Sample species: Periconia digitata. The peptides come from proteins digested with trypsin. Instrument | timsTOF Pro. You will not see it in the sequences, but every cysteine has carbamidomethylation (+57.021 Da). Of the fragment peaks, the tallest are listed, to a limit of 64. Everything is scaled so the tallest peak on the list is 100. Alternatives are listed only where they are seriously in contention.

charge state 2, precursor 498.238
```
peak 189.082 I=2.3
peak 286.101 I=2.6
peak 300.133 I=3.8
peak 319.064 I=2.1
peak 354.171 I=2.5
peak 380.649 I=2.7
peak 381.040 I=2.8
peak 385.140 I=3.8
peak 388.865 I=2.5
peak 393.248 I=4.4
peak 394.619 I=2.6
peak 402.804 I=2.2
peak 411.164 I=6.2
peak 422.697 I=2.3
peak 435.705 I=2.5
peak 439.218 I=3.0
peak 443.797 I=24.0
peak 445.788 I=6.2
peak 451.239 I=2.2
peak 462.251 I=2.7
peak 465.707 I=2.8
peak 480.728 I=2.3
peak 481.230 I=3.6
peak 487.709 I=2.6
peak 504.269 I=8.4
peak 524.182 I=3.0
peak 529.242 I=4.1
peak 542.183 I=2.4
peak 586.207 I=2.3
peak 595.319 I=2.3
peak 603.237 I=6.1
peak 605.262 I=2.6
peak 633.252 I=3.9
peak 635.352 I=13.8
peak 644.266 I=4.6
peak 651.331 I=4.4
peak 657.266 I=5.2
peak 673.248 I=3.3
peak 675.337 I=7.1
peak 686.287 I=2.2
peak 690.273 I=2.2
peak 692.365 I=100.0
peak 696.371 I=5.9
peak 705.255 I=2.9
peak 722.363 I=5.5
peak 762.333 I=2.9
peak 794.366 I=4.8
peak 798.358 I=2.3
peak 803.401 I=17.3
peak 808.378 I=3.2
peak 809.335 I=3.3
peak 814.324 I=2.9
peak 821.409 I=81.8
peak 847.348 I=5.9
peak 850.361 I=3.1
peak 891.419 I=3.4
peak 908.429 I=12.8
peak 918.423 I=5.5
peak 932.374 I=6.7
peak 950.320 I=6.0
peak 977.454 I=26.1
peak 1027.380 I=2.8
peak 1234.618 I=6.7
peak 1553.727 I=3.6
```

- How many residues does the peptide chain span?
  9 amino acid residues.

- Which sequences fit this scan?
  {"SSEGNQFVK": 0.99}

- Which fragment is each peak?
  393.248: y3
635.352: y5
692.365: y6
821.409: y7
603.237: b6
675.337: y6-NH3
803.401: y7-H2O
891.419: y8-NH3
286.101: b3-H2O
586.207: b6-NH3

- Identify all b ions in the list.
  b6.

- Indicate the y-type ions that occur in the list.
  y3, y5, y6 and y7.

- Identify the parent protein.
  eRF1/Pelota-like N-terminal domain-containing protein (PDIGIT_LOCUS6373, A0A9W4XLW6), residues 397 to 405.

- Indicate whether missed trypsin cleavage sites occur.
  None were missed.